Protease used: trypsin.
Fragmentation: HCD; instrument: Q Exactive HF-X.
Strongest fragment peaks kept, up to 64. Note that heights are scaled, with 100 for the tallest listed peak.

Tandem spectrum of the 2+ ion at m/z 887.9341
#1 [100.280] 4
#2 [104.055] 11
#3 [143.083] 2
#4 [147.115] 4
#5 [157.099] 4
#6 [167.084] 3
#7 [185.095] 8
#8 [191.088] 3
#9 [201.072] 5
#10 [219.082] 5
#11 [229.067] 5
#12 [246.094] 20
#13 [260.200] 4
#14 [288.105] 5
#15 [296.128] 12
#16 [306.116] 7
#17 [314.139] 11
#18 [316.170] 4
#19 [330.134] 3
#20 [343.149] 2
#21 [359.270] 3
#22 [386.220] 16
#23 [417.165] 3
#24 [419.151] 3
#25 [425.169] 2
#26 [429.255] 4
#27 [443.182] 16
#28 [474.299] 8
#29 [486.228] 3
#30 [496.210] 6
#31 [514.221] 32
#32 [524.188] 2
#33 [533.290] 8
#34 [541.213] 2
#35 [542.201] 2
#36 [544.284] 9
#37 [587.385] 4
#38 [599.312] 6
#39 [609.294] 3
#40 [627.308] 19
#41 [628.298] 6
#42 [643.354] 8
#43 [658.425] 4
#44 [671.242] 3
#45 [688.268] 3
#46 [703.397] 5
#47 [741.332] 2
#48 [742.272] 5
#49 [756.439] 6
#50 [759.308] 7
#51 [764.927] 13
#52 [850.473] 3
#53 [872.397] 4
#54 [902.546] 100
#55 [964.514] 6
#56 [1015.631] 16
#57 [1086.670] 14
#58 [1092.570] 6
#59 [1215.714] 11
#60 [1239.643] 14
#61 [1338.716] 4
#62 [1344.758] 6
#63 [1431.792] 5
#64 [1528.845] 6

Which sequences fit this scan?
SMSMVFQNFGLFPNR
Estimated probability: 99%

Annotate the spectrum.
104.055 -> M immonium, 191.088 -> a2, 201.072 -> b2-H2O, 219.082 -> b2, 288.105 -> b3-H2O, 306.116 -> b3, 386.220 -> y3, 419.151 -> b4-H2O, 533.290 -> y4, 703.397 -> y6, 850.473 -> y7, 964.514 -> y8, 1092.570 -> y9, 1239.643 -> y10, 1338.716 -> y11
Probable second peptide in the scan: MNPSEEAIPFAIDVLK/2 at m/z 887.47, with 147.115 -> y1, 246.094 -> b2, 260.200 -> y2, 343.149 -> b3, 359.270 -> y3, 474.299 -> y4, 587.385 -> y5, 658.425 -> y6, 688.268 -> b6, 759.308 -> b7, 872.397 -> b8, 902.546 -> y8, 1015.631 -> y9, 1086.670 -> y10, 1215.714 -> y11, 1344.758 -> y12, 1431.792 -> y13, 1528.845 -> y14